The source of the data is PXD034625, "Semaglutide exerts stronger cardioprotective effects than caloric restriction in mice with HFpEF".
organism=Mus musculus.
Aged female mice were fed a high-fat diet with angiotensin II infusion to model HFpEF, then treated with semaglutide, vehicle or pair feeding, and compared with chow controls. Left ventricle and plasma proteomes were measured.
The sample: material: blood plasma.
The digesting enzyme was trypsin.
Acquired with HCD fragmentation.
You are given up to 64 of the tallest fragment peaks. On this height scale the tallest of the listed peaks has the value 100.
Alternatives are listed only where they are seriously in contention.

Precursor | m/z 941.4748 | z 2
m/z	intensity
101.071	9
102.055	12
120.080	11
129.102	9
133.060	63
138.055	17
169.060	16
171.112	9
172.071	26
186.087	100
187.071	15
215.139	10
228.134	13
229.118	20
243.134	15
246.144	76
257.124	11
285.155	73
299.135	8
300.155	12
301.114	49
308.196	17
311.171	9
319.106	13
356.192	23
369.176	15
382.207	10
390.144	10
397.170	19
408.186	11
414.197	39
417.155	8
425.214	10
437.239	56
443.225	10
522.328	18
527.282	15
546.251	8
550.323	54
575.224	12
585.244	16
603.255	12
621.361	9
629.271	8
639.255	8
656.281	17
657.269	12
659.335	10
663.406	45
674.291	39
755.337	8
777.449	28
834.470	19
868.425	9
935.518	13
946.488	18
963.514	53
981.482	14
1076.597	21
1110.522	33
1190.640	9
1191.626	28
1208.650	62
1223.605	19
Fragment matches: y1 +N at 133.060 | y2 +I at 246.144 | y5 +NGE at 546.251 | y6 +L at 659.335 | y11 at 1208.650 | b2 +GQ at 186.087 | b3 +V at 285.155 | b4 +A at 356.192 | b5 +S at 443.225 | b6 +C[Carbamidomethyl] at 603.255 | b7 +A at 674.291 | b10 +PPL at 981.482 | b11 +E at 1110.522 | b12 +I at 1223.605 | y2-H2O at 228.134 | y2-NH3 at 229.118 | y4-H2O at 414.197 | y11-H2O at 1190.640 | y11-NH3 at 1191.626 | b2-NH3 at 169.060 | b5-H2O at 425.214 | b6-H2O at 585.244 | b7-H2O at 656.281 | b7-NH3 at 657.269 | internal VA at 171.112 | internal NG at 172.071 | internal GE at 187.071 | internal LE-CO at 215.139 | internal LE at 243.134 | internal GEI at 300.155 | internal NGE at 301.114 | internal PPL at 308.196 | internal ASC[Carbamidomethyl] at 319.106 | internal ASC[Carbamidomethyl]A at 390.144 | internal PPLE at 437.239 | internal PPLEI at 550.323 | internal PPLEIL at 663.406 | immonium Q at 101.071 | immonium E at 102.055
Interpretation: GQVASC[Carbamidomethyl]APPLEILNGEIN
Confidence in the match: near certain, 99%
Lower-ranked matches: -
Elemental formula: C80H132N22O28S; Intensity explained: 74%; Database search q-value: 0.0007; Measured neutral mass: 1880.935 Da; Termini: one end was not made by the enzyme; Stretches of unproven order: G1-Q2, P8-L10, N14-E16